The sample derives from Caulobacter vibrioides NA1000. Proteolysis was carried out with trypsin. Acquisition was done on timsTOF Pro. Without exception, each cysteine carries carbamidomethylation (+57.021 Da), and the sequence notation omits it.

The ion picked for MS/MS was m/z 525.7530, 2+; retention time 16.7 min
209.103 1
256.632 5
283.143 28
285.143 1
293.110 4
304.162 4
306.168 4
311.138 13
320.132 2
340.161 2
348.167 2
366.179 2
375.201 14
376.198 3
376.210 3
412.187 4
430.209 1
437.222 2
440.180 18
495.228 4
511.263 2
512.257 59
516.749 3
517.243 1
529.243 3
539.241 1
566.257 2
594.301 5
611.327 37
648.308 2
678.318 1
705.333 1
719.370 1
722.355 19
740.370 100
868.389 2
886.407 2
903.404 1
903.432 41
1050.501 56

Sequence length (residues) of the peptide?
The peptide has 8 residues.

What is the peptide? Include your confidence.
FYEVHAER
Confidence: almost certain

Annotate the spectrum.
y6+	740.370
y4+	512.257
precursor+	1050.501
y7+	903.432
y5+	611.327
a2+	283.143
y6-H2O+	722.355
b3+	440.180
y3+	375.201
b2+	311.138
y5-NH3+	594.301
y4++	256.632
y5++	306.168
a3+	412.187
y4-NH3+	495.228
y2+	304.162
internal YEVH	529.243
precursor-H2O++	516.749
y7-NH3+	886.407
internal EVH	366.179
internal EVH-H2O	348.167
precursor-NH3++	517.243
internal HA	209.103